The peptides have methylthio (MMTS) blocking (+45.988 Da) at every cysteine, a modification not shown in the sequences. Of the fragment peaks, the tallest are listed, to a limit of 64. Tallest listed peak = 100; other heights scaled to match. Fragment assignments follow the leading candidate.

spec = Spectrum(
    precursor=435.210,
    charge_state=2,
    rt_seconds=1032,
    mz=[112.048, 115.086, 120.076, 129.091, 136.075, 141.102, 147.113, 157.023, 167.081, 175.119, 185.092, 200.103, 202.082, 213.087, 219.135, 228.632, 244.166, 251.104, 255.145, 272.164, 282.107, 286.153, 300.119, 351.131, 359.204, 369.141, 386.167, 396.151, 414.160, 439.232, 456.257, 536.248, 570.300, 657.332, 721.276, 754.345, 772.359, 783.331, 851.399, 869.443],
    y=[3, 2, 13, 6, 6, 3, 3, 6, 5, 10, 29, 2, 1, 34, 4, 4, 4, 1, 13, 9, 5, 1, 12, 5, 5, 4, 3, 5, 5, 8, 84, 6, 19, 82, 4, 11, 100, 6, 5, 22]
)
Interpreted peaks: 175.12 is y1+; 359.20 is y3+; 456.26 is y4+; 228.63 is y4++; 570.30 is y5+; 657.33 is y6+; 772.36 is y7+; 213.09 is b2+; 300.12 is b3+; 414.16 is b4+; 255.15 is y2-NH3+; 439.23 is y4-NH3+; 754.35 is y7-H2O+; 282.11 is b3-H2O+; 396.15 is b4-H2O+; 185.09 is a2+; 386.17 is a4+; 202.08 is int SN
Proposed peptide: PDSNPSPR
Probability correct: 99%
Mods: none
Theoretical neutral mass: 868.4039 Da
Cleavages seen: 6 of 7
Order taken from the database: S6-P7

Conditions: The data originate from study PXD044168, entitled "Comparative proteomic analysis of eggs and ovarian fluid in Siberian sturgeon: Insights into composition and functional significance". The sample under study is from Acipenser baerii. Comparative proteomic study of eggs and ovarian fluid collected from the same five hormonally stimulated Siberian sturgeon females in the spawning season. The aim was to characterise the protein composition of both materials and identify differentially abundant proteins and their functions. enzyme=trypsin. Instrument for these spectra: Orbitrap Exploris 480.